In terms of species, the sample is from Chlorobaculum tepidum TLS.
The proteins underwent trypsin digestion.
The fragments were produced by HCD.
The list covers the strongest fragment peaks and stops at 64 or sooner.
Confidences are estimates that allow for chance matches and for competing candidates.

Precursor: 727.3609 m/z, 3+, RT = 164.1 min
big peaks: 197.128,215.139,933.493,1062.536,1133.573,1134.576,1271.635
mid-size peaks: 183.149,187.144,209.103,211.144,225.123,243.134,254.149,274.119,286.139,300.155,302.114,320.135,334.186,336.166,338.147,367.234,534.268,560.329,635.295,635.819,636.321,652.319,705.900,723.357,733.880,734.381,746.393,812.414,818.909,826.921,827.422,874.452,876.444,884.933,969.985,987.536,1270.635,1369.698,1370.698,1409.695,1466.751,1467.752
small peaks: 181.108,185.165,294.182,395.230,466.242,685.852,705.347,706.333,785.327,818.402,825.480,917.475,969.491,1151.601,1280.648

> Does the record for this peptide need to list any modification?
No, there is none to report.

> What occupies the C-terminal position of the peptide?
Arginine, i.e. R.

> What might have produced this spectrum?
ELGIDWPVHAEPLAWQYR [90%]

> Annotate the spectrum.
int. HA-CO 181.108 | int. PL-CO 183.149 | int. PV 197.128 | int. HA 209.103 | int. PL 211.144 | a_2 215.139 | b_2-H2O 225.123 | b_2 243.134 | int. DW-CO 274.119 | int. GID 286.139 | b_3 300.155 | int. DW 302.114 | int. HAE-H2O 320.135 | int. PVH 334.186 | int. HAE 338.147 | b_4-H2O 395.230 | y_3 466.242 | int. PVHAE 534.268 | y_4-NH3 635.295 | y_10++ 635.819 | y_10++ isotope 636.321 | y_4 652.319 | y_5-NH3 706.333 | y_5 723.357 | y_12++ 733.880 | y_13-NH3++ 818.402 | y_13-NH3++ isotope 818.909 | y_13++ 826.921 | y_13++ isotope 827.422 | y_7 933.493 | y_16++ 969.491 | y_16++ isotope 969.985 | y_8 1062.536 | y_9 1133.573 | y_9 isotope 1134.576 | y_10 1270.635 | y_10 isotope 1271.635 | y_11 1369.698 | y_11 isotope 1370.698 | y_12 1466.751 | y_12 isotope 1467.752

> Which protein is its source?
Lycopene cyclase, putative (CT0180, Q8KFZ0), residues 76 to 93.

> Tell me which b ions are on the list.
b2 and b3.

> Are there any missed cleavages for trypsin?
Missed sites: 0.